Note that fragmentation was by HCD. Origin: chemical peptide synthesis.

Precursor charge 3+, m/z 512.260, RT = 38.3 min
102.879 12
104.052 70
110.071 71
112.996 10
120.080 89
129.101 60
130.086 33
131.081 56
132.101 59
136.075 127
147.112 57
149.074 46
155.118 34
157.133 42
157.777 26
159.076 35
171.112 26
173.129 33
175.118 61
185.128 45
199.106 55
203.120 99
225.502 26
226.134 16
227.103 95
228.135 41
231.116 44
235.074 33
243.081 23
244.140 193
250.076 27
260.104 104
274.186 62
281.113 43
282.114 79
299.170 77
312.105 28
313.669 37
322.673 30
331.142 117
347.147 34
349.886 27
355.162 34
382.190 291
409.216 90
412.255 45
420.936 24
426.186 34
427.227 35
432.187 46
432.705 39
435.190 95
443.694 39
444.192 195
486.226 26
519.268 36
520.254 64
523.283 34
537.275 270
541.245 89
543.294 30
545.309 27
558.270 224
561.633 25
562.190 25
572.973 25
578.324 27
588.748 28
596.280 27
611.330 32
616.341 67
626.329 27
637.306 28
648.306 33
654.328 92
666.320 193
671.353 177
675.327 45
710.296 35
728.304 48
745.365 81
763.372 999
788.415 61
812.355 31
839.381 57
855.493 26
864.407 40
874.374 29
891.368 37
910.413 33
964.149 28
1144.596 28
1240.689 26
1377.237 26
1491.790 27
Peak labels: 104.052 is imm(M) | 120.080 is imm(F) | 157.133 is internal AL-CO | 171.112 is internal TP-CO | 175.118 is y1 | 185.128 is internal AL | 199.106 is internal TP | 227.103 is internal PE | 228.135 is internal LN | 243.081 is b2-NH3 | 244.140 is y2-H2O | 260.104 is b2 | 299.170 is internal ALN | 331.142 is b3 | 355.162 is internal PEQ | 382.190 is y6++ | 409.216 is y3 | 412.255 is internal ALNI | 427.227 is internal QALN | 519.268 is y4-H2O | 520.254 is y4-NH3 | 537.275 is y4 | 541.245 is b5-NH3 | 558.270 is b5 | 648.306 is y5-H2O | 654.328 is b6-NH3 | 666.320 is y5 | 671.353 is b6 | 745.365 is y6-H2O | 763.372 is y6 | 864.407 is y7
Best candidate: MQALNITPEQFSR, 99%
PTMs: none
Molecular formula: C66H107N19O21S
Monoisotopic mass: 1533.7610 Da
Neutral mass: 1533.758 Da